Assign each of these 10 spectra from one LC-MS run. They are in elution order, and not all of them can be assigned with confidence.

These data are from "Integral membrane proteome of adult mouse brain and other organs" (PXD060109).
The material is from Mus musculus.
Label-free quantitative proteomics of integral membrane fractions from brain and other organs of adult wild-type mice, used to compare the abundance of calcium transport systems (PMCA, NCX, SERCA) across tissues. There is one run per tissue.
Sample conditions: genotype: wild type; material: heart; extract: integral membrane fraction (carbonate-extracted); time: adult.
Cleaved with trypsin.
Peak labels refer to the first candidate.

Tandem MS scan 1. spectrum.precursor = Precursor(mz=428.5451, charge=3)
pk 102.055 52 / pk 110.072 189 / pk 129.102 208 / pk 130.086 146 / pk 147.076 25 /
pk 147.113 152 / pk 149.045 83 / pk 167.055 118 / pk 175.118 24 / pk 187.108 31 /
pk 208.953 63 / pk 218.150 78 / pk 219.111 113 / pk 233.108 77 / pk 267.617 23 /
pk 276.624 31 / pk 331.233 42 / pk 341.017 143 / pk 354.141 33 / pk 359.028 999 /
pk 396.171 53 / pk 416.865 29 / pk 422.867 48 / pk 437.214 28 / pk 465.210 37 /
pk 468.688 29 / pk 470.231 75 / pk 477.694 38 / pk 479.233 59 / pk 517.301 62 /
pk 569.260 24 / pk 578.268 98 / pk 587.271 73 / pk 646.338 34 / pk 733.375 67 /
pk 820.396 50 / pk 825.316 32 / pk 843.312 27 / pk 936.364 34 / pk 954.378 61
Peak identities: 147.113 is y1; 218.150 is y2; 331.233 is y3; 517.301 is y5; 646.338 is y6; 733.375 is y7; 820.396 is y8; 479.233 is y9(2+); 578.268 is y11(2+); 569.260 is b11(2+); 129.102 is y1-18; 130.086 is y1-17; 470.231 is y9-18(2+); 267.617 is b5-17(2+); 936.364 is b9-17; 468.688 is b9-17(2+); 422.867 is p-17(3+); 354.141 is internal EHS; 102.055 is E immonium; 110.072 is H immonium
Best hit: KS[Dehydrated]EHSSEGELAK - 0.40; KSE[Dehydrated]HSSEGELAK - 0.25; KSEHS[Dehydrated]SEGELAK - 0.20
Localization is not certain.

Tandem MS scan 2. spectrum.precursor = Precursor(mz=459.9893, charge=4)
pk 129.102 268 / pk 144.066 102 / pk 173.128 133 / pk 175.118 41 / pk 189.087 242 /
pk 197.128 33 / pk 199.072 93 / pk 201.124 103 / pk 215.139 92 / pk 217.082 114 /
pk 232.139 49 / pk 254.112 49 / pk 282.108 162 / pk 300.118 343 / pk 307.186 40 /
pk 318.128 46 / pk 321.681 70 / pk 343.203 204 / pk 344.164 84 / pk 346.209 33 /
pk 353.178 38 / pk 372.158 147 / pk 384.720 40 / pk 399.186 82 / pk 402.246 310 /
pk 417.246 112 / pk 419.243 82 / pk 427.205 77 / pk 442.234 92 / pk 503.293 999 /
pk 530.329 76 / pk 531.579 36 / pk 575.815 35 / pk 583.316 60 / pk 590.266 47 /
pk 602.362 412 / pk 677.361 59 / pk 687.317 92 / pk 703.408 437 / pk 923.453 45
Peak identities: 175.118 is y1; 427.205 is y3; 590.266 is y4; 687.317 is y5; 344.164 is y5(2+); 575.815 is b10(2+); 583.316 is b5-17
Best hit: VKTDRPLPENPYHS[Formyl]R - 0.40

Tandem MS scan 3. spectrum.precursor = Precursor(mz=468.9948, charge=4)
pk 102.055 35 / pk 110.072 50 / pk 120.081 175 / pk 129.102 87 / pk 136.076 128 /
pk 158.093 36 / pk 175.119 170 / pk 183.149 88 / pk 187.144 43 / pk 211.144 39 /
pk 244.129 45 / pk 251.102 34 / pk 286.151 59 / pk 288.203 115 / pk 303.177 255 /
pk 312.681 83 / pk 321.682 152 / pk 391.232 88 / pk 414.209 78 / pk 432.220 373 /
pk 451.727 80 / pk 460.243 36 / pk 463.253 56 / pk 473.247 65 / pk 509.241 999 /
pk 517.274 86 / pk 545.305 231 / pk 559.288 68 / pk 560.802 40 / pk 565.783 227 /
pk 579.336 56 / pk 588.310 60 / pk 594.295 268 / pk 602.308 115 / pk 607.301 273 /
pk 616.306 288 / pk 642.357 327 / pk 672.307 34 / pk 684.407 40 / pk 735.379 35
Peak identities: 175.119 is y1; 303.177 is y2; 432.220 is y3; 545.305 is y4; 642.357 is y5; 321.682 is y5(2+); 451.727 is b7(2+); 509.241 is b8(2+); 565.783 is b9(2+); 616.306 is b10(2+); 158.093 is y1-17; 286.151 is y2-17; 414.209 is y3-18; 607.301 is b10-18(2+); 251.102 is a2; 183.149 is internal PL-28; 211.144 is internal PL; 102.055 is E immonium; 136.076 is Y immonium
Best hit: DYDRRPVDITPLEQR - 0.99
Error: +0.6 ppm | Cleavages seen: 8 of 14

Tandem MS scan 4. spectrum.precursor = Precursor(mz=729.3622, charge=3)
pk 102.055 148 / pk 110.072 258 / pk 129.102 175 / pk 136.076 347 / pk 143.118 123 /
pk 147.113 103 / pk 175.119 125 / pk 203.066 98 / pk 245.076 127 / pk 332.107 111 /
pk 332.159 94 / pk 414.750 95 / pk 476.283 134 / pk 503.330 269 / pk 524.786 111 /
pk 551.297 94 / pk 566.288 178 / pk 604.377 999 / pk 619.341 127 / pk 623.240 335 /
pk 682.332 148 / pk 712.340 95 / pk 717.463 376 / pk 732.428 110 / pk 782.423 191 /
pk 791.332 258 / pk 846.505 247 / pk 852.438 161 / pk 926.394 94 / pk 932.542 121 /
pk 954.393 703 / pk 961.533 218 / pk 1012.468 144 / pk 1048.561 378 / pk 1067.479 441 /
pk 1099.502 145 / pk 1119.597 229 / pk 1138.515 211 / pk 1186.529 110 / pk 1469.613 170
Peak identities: 147.113 is y1; 503.330 is y4; 604.377 is y5; 717.463 is y6; 846.505 is y7; 961.533 is y8; 1048.561 is y9; 524.786 is y9(2+); 1119.597 is y10; 782.423 is y14(2+); 623.240 is b5; 791.332 is b7; 954.393 is b8; 1067.479 is b9; 1138.515 is b10; 1469.613 is b13; 129.102 is y1-18; 414.750 is y7-18(2+); 551.297 is y10-18(2+); 926.394 is a8; 203.066 is internal SD; 245.076 is internal DE; 332.107 is internal SDE; 332.159 is internal PAY; 102.055 is E immonium; 110.072 is H immonium; 136.076 is Y immonium
Best hit: [Formyl]-VNDEHPAYLASDEITTVRK - 0.85
Error: -0.2 ppm | Cleavages seen: 11 of 18

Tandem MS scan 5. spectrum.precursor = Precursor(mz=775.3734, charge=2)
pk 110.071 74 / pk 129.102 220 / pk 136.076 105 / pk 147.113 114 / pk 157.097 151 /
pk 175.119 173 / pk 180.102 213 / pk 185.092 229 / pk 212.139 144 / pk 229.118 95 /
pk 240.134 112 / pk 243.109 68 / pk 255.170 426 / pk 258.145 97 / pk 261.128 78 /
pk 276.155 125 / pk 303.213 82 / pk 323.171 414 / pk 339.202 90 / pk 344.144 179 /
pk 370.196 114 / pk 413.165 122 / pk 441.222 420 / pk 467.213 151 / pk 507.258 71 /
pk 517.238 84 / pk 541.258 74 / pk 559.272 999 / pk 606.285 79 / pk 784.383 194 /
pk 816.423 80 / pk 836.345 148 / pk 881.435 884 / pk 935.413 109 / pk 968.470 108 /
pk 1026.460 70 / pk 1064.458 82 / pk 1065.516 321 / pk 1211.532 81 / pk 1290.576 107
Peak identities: 147.113 is y1; 276.155 is y2; 559.272 is y5; 784.383 is y7; 881.435 is y8; 441.222 is y8(2+); 968.470 is y9; 1065.516 is y10; 255.170 is b2; 370.196 is b3; 129.102 is y1-18; 258.145 is y2-18; 541.258 is y5-18; 467.213 is b4-18; 157.097 is internal PS-28; 185.092 is internal PS; 229.118 is internal LD; 323.171 is internal PPQ; 344.144 is internal LDD; 413.165 is internal PGEE; 507.258 is internal PSPPQ; 606.285 is internal PPQPGE
Best hit: [Formyl]-ILDDPSPPQPGEEK - 0.75

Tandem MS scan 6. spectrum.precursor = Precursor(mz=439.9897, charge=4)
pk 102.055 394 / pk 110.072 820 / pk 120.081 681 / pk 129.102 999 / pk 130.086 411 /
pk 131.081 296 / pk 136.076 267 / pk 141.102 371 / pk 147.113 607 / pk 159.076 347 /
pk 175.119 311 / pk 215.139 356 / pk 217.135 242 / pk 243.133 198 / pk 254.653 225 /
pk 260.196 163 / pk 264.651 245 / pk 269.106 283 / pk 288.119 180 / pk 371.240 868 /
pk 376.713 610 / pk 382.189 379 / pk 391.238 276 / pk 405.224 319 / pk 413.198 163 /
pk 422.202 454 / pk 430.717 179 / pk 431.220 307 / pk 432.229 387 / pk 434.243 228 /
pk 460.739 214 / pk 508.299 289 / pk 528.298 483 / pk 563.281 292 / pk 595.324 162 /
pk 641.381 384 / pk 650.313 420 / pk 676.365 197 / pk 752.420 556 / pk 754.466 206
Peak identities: 175.119 is y1; 371.240 is y3; 508.299 is y4; 254.653 is y4(2+); 752.420 is y6; 376.713 is y6(2+); 650.313 is b5; 382.189 is internal PFH; 102.055 is E immonium; 110.072 is H immonium; 120.081 is F immonium; 136.076 is Y immonium
Best hit: K[Carbamidomethyl]TYAEILEPFHPVR - 0.20; KTYAE[Carbamidomethyl]ILEPFHPVR - 0.10; [Carbamidomethyl]-KTYAEILEPFHPVR - 0.05
Localization is not certain.

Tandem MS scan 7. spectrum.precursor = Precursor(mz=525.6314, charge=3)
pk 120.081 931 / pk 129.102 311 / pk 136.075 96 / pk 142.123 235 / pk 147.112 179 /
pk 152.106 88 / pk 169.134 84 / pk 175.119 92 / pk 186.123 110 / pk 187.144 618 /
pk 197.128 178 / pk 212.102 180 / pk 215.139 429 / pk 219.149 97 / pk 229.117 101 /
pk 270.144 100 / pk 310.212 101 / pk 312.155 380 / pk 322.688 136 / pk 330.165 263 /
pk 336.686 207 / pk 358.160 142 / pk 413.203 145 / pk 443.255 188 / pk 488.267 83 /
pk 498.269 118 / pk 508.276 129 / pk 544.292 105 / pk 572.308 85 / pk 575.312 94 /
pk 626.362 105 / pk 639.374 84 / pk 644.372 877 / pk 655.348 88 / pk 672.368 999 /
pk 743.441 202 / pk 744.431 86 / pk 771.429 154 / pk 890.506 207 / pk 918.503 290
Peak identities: 147.112 is y1; 152.106 is y2(2+); 575.312 is y5; 672.368 is y6; 336.686 is y6(2+); 771.429 is y7; 918.503 is y8; 215.139 is b2; 443.255 is b4; 544.292 is b5; 129.102 is y1-18; 655.348 is y6-17; 197.128 is b2-18; 310.212 is b3-18; 639.374 is b6-18; 187.144 is a2; 212.102 is internal PN; 229.117 is internal LD; 312.155 is internal TLD-18; 330.165 is internal TLD; 120.081 is F immonium
Best hit: LTLDTIFVPNTGK[Formyl]K - 0.70; LTLDTIFVPNT[Formyl]GKK - 0.15
Localization is not certain.

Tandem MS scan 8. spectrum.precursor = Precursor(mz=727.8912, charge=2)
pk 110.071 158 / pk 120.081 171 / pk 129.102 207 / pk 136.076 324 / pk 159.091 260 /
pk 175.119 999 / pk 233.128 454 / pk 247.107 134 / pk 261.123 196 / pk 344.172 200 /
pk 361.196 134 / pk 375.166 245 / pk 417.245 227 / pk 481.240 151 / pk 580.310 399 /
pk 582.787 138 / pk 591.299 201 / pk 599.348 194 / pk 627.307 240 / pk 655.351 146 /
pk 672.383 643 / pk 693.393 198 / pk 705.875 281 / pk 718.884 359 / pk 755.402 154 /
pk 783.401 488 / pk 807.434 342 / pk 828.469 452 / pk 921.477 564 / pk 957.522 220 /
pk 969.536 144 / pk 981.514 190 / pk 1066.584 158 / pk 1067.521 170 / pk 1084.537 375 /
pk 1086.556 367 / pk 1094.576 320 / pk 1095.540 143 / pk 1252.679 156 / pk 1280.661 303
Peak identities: 175.119 is y1; 361.196 is y2; 672.383 is y5; 828.469 is y7; 957.522 is y8; 1086.556 is y9; 627.307 is b5; 783.401 is b7; 981.514 is b9; 1094.576 is b10; 1280.661 is b11; 344.172 is y2-17; 655.351 is y5-17; 481.240 is b4-17; 755.402 is a7; 1066.584 is a10; 718.884 is p-18(2+); 159.091 is W immonium
Best hit: [Formyl]-IAREEGVPTLWR - 0.80

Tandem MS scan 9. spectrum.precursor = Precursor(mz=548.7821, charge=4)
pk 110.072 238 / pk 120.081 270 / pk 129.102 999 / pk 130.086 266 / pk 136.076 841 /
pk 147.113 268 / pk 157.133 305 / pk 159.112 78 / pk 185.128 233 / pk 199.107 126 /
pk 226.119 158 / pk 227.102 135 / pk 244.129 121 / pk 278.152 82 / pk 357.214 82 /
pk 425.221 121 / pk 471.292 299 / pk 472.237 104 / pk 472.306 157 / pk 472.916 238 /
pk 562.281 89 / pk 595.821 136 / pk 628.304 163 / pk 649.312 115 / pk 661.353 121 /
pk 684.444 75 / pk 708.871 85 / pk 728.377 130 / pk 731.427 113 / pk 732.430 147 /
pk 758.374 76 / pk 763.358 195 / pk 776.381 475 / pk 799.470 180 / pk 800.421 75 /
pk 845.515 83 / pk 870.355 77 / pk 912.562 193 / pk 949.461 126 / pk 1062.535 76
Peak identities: 147.113 is y1; 278.152 is y2; 425.221 is y3; 562.281 is y4; 649.312 is y5; 763.358 is y6; 949.461 is y8; 1062.535 is y9; 595.821 is y10(2+); 708.871 is y12(2+); 472.916 is y12(3+); 661.353 is b5; 776.381 is b6; 129.102 is y1-18; 130.086 is y1-17; 758.374 is b6-18; 199.107 is internal PE-28; 227.102 is internal PE; 244.129 is internal DK; 357.214 is internal DKI; 472.237 is internal DKID; 110.072 is H immonium; 120.081 is F immonium; 136.076 is Y immonium
Best hit: [Formyl]-LYDKIDPEKLSVNSHFMK - 0.85
Error: +0.4 ppm | Cleavages seen: 11 of 17

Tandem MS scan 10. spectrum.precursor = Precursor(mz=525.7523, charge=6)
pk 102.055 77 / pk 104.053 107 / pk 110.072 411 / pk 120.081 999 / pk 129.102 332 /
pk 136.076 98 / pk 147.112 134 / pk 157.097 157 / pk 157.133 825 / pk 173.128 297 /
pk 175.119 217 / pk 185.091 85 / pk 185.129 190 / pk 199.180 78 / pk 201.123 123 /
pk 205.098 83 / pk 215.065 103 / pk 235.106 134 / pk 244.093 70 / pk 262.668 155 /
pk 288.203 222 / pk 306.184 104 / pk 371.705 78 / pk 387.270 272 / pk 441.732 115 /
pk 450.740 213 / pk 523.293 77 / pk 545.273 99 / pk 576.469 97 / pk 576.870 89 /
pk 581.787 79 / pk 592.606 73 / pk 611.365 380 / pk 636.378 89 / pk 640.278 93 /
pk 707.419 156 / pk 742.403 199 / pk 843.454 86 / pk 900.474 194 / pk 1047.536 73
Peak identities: 175.119 is y1; 288.203 is y2; 387.270 is y3; 262.668 is y4(2+); 611.365 is y5; 306.184 is y5(2+); 742.403 is y6; 371.705 is y6(2+); 843.454 is y7; 900.474 is y8; 450.740 is y8(2+); 1047.536 is y9; 581.787 is y10(2+); 185.129 is b2; 441.732 is y8-18(2+); 157.133 is a2; 157.097 is internal SP-28; 173.128 is internal IS-28; 185.091 is internal SP; 201.123 is internal IS; 205.098 is internal FG; 102.055 is E immonium; 104.053 is M immonium; 110.072 is H immonium; 120.081 is F immonium
Best hit: AISPDKDNFHFEVKD[Dehydrated]DFDFGTMSHVIR - 0.05; AISPD[Dehydrated]KDNFHFEVKDDFDFGTMSHVIR - 0.05; AISPDKD[Dehydrated]NFHFEVKDDFDFGTMSHVIR - 0.05; AISPDKDNFHFEVKDD[Dehydrated]FDFGTMSHVIR - 0.05
Localization is not certain.